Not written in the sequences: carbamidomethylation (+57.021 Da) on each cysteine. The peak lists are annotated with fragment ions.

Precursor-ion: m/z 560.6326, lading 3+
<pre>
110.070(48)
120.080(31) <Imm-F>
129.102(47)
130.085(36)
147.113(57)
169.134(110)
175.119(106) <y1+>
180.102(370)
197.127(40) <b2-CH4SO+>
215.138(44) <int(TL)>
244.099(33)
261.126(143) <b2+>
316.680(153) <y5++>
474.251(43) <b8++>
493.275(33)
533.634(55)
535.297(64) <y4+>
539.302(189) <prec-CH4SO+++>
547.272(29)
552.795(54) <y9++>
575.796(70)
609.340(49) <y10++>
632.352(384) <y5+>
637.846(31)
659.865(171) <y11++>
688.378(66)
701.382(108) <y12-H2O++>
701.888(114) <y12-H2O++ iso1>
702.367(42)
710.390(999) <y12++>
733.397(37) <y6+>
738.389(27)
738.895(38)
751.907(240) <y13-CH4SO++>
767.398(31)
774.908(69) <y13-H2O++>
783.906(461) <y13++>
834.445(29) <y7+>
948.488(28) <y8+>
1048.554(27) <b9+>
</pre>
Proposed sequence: LM(+15.99)TTLRNTTPNFVR (confidence 99%)
Precursor mass error: -3.9 ppm | Explained intensity: 76% | Backbone bonds with an ion: 11 of 13 | Taxon: Homo sapiens | Order taken from the database: N11-V13

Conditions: Sample origin: Homo sapiens. Cleavage enzyme: trypsin. Fragment ions were generated by HCD.